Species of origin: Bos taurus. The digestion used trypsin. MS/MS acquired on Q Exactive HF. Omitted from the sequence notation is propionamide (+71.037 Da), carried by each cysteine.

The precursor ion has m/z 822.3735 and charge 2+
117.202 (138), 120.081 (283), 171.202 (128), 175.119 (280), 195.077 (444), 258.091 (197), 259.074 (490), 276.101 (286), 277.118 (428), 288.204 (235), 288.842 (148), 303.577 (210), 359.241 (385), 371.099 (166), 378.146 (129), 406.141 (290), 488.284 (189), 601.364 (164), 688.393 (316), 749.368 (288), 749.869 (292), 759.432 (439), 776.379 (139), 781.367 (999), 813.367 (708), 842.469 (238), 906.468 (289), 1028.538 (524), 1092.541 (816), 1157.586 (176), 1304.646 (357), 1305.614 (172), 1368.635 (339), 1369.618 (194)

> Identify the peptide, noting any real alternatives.
QM[+15.9949]FEGEM[+15.9949]ASLEALR
Conf.: 0.99

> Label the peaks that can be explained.
120.081,Imm-F
175.119,y1
258.091,b2-H2O
259.074,b2-NH3
276.101,b2
277.118,internal FE
288.204,y2
359.241,y3
406.141,b3-NH3
488.284,y4
601.364,y5
688.393,y6
759.432,y7
813.367,parent-H2O++
842.469,y8-CH4SO
906.468,y8
1028.538,y10-CH4SO
1092.541,y10
1304.646,y12-CH4SO
1368.635,y12

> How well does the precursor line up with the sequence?
Calculated m/z 822.3738 implies an error of -0.4 ppm.

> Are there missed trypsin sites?
No site was missed.